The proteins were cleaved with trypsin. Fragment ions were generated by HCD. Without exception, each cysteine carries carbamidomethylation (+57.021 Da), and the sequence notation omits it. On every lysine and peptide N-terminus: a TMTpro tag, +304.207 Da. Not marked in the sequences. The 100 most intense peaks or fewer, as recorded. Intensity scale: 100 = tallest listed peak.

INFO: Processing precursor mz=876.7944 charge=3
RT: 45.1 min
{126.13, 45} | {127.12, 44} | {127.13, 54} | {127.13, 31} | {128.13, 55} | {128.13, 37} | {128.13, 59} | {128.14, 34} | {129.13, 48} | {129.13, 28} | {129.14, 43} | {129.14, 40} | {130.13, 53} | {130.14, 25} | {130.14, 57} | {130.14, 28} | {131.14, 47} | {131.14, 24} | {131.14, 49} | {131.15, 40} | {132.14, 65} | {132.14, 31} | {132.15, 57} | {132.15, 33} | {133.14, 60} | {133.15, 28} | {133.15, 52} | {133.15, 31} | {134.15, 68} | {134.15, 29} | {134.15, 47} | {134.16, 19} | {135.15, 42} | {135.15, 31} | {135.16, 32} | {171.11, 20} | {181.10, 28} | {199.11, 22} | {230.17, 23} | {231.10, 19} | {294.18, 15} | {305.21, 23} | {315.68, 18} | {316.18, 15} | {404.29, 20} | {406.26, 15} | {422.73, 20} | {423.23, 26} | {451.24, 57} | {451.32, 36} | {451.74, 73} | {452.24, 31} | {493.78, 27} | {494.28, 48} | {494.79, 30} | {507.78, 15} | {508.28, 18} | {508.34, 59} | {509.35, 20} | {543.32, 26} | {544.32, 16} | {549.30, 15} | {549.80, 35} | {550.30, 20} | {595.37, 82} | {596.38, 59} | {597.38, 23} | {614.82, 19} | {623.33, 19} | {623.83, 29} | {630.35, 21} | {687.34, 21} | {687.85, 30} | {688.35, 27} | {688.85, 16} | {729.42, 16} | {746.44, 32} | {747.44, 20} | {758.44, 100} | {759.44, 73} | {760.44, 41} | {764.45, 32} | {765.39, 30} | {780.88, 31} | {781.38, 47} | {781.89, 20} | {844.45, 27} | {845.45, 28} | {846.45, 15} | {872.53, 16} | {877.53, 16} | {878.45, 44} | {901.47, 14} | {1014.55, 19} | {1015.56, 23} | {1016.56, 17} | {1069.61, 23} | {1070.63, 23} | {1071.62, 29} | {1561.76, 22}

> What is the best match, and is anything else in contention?
THSVN[Deamidated]GITEEADPTIYSGK (99%)

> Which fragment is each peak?
y1 at 451.32; y2 at 508.34; y3 at 595.37; y4 at 758.44; y7 at 1069.61; b1 at 406.26; b2 at 543.32; b3 at 630.35; b3++ at 315.68; b4 at 729.42; b5 at 844.45; b5++ at 422.73; b6 at 901.47; b6++ at 451.24; b7 at 1014.55; b7++ at 507.78; b10++ at 687.34; b8-H2O++ at 549.30; int. GI at 171.11; int. PT-H2O at 181.10; int. PT at 199.11; int. TE at 231.10; whole tag at 305.21; tag reporter at 126.13; tag reporter at 127.12; tag reporter at 127.13; tag reporter at 127.13; tag reporter at 128.13; tag reporter at 128.13; tag reporter at 128.13; tag reporter at 128.14; tag reporter at 129.13; tag reporter at 129.13; tag reporter at 129.14; tag reporter at 129.14; tag reporter at 130.13; tag reporter at 130.14; tag reporter at 130.14; tag reporter at 130.14; tag reporter at 131.14; tag reporter at 131.14; tag reporter at 131.14; tag reporter at 131.15; tag reporter at 132.14; tag reporter at 132.14; tag reporter at 132.15; tag reporter at 132.15; tag reporter at 133.14; tag reporter at 133.15; tag reporter at 133.15; tag reporter at 133.15; tag reporter at 134.15; tag reporter at 134.15; tag reporter at 134.15; tag reporter at 134.16; tag reporter at 135.15; tag reporter at 135.15; tag reporter at 135.16; b3++ iso1 at 316.18; b7++ iso1 at 508.28; y2 iso1 at 509.35; b2 iso1 at 544.32; y3 iso1 at 596.38; y3 iso2 at 597.38; b10++ iso1 at 687.85; b10++ iso2 at 688.35; b10++ iso3 at 688.85; y4 iso1 at 759.44; y4 iso2 at 760.44; b5 iso1 at 845.45; b5 iso2 at 846.45; b7 iso1 at 1015.56; b7 iso2 at 1016.56; y7 iso1 at 1070.63; y7 iso2 at 1071.62

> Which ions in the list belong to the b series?
b1, b2, b3, b4, b5, b6, b7 and b10.

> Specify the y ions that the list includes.
y1, y2, y3, y4 and y7.